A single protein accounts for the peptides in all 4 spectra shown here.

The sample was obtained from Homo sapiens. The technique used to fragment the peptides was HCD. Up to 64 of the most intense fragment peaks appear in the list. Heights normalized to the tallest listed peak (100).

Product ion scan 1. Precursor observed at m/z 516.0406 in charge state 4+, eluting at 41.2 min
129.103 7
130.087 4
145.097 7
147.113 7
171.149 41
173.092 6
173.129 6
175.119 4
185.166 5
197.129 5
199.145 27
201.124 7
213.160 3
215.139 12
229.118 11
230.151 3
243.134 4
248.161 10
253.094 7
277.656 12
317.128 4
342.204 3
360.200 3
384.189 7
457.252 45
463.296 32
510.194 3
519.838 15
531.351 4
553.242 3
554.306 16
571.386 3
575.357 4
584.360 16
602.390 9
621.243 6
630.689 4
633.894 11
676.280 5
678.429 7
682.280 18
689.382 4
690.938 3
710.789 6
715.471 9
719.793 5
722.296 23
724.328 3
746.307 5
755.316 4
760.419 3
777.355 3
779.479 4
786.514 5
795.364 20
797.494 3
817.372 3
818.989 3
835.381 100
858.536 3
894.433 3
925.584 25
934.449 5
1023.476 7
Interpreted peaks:
- y1, 147.113
- y2, 248.161
- y5, 571.386
- y8, 925.584
- y8²⁺, 463.296
- y9²⁺, 519.838
- y10²⁺, 584.360
- y11²⁺, 633.894
- y14²⁺, 818.989
- b2, 173.092
- b5, 553.242
- b6, 682.280
- b7, 795.364
- b8, 894.433
- b9, 1023.476
- y1-H2O, 129.103
- y1-NH3, 130.087
- y2-H2O, 230.151
- y10-H2O²⁺, 575.357
- b7-H2O, 777.355
- a2, 145.097
- int. ELV, 342.204
- int. DHQE, 510.194
- int. PTRPLL, 678.429
Match: ATDHQELVEIPTRPLLTK
P(correct): 99%

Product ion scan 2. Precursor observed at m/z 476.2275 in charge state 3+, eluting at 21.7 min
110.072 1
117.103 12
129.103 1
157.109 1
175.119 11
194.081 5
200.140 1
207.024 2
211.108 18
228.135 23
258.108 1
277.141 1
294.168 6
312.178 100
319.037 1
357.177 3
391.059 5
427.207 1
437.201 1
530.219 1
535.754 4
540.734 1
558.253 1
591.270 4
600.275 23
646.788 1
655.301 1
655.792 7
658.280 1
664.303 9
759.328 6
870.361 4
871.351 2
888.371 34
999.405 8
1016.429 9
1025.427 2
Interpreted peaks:
- y1, 175.119
- y2, 312.178
- y3, 427.207
- y8²⁺, 535.754
- y9²⁺, 600.275
- y10²⁺, 664.303
- b2, 228.135
- b3, 357.177
- b9²⁺, 558.253
- y1-H2O, 157.109
- y2-H2O, 294.168
- y9-H2O²⁺, 591.270
- y10-H2O²⁺, 655.301
- y10-NH3²⁺, 655.792
- b2-NH3, 211.108
- a2, 200.140
- int. QE, 258.108
- int. REED, 530.219
- Imm-H, 110.072
Match: VQETQREEDHR
P(correct): 99%

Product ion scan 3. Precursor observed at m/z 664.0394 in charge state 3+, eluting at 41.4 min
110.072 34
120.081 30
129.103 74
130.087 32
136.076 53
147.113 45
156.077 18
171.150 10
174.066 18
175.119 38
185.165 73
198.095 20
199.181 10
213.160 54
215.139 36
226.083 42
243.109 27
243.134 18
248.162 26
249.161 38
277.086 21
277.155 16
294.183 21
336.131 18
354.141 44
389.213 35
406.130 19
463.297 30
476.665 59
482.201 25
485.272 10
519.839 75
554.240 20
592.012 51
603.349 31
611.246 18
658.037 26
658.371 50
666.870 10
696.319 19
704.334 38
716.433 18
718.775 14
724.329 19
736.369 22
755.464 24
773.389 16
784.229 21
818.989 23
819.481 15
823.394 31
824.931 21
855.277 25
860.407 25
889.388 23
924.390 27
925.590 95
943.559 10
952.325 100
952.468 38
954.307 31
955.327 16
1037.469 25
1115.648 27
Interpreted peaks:
- y1, 147.113
- y2, 248.162
- y8, 925.590
- y8²⁺, 463.297
- y9²⁺, 519.839
- y14²⁺, 818.989
- y15³⁺, 592.012
- b3, 354.141
- b4, 482.201
- b5, 611.246
- b6, 724.329
- b7, 823.394
- y1-H2O, 129.103
- y1-NH3, 130.087
- b3-H2O, 336.131
- p-H2O³⁺, 658.037
- p-NH3³⁺, 658.371
- Imm-H, 110.072
Match: TDHQELVEIPTRPLLTK
P(correct): 99%

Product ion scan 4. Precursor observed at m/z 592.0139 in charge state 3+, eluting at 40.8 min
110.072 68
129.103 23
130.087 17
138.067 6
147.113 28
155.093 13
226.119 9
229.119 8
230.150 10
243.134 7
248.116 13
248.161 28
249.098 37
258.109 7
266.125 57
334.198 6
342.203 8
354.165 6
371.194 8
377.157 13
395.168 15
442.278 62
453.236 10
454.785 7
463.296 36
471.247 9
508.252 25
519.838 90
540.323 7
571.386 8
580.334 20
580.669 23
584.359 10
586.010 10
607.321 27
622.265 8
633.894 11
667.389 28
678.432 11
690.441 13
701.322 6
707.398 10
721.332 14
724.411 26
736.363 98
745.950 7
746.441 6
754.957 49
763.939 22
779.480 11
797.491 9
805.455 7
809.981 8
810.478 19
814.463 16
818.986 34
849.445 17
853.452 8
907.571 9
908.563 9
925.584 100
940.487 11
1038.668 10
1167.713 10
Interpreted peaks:
- y1, 147.113
- y2, 248.161
- y5, 571.386
- y8, 925.584
- y8²⁺, 463.296
- y9, 1038.668
- y9²⁺, 519.838
- y10, 1167.713
- y10²⁺, 584.359
- y11²⁺, 633.894
- y12²⁺, 690.441
- y13²⁺, 754.957
- y14²⁺, 818.986
- b2, 266.125
- b3, 395.168
- b4, 508.252
- b5, 607.321
- b6, 736.363
- b7, 849.445
- b12²⁺, 707.398
- b13²⁺, 763.939
- b14²⁺, 814.463
- y1-H2O, 129.103
- y1-NH3, 130.087
- y2-H2O, 230.150
- y8-H2O, 907.571
- y8-NH3, 908.563
- y8-NH3²⁺, 454.785
- y13-H2O²⁺, 745.950
- y13-NH3²⁺, 746.441
- y14-H2O²⁺, 809.981
- y14-NH3²⁺, 810.478
- b2-H2O, 248.116
- b2-NH3, 249.098
- b3-H2O, 377.157
- b14-H2O²⁺, 805.455
- p-H2O³⁺, 586.010
- int. VE, 229.119
- int. EL, 243.134
- int. QE, 258.109
- int. ELV, 342.203
- int. QEL, 371.194
- int. ELVE, 471.247
- int. PTRPLL, 678.432
- Imm-H, 110.072
Match: HQELVEIPTRPLLTK
P(correct): 99%

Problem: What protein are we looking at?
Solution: Mitotic interactor and substrate of PLK1 (MISP, Q8IVT2).

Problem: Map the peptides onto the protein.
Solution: ATDHQELVEIPTRPLLTK (316-333), TDHQELVEIPTRPLLTK (317-333), HQELVEIPTRPLLTK (319-333), VQETQREEDHR (356-366).

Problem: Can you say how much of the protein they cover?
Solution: In residues: 29 of 679, or 4%.